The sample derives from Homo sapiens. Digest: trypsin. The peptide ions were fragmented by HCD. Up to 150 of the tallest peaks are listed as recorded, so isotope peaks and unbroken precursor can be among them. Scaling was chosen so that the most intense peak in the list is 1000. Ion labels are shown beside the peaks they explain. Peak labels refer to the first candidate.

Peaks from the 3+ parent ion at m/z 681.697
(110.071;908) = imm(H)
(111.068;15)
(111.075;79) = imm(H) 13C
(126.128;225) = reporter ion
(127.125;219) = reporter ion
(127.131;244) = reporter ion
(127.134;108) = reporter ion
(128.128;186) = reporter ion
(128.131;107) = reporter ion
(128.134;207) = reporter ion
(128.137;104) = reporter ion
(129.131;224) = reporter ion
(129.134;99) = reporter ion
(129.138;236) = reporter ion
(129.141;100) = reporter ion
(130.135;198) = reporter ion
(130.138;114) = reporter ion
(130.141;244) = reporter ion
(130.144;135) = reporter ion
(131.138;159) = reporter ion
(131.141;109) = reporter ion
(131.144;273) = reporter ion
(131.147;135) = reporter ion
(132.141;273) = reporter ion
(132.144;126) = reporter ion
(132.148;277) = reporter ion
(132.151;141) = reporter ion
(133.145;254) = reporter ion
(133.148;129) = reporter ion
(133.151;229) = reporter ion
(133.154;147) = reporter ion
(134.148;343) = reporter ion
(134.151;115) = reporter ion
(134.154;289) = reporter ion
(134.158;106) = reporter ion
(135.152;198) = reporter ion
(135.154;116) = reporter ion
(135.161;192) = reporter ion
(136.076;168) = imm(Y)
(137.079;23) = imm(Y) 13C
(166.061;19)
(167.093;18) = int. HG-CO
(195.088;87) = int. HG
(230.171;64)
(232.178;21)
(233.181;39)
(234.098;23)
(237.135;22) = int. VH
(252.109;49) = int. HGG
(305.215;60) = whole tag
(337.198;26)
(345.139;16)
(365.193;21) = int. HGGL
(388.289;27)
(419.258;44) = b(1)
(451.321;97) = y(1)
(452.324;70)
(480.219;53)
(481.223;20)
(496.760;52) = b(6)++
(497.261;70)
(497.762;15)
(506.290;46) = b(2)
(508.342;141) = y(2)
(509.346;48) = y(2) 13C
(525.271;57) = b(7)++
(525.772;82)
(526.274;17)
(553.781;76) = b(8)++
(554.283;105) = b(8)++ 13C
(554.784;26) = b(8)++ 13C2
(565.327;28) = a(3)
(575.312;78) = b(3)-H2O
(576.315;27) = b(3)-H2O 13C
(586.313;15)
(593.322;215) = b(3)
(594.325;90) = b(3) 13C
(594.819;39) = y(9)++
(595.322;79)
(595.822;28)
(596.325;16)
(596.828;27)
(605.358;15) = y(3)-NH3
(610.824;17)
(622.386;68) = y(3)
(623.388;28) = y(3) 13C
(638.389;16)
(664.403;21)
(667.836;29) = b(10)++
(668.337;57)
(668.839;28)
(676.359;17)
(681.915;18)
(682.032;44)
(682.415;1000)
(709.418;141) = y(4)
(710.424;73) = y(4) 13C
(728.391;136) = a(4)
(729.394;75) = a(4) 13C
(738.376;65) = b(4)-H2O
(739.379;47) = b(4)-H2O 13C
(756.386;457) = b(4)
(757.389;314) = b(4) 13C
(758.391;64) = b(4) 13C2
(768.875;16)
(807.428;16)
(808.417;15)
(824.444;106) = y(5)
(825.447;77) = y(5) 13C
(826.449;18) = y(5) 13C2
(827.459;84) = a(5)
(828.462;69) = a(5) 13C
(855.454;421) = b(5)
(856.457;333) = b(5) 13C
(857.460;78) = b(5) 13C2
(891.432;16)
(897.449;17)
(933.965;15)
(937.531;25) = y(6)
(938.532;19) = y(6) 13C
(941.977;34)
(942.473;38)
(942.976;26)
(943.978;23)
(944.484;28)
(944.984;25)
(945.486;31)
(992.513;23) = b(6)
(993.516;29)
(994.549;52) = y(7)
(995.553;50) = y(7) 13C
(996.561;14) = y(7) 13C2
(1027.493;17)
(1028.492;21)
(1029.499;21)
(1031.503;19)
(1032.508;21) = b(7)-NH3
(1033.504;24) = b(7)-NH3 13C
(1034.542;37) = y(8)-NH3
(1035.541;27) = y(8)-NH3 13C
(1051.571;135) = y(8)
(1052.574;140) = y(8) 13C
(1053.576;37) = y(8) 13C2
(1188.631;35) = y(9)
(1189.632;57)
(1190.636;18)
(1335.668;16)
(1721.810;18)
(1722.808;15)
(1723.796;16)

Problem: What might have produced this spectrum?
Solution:
  [+304.2071]-NSSYVHGGLDSNGK[+304.2071] (0.99)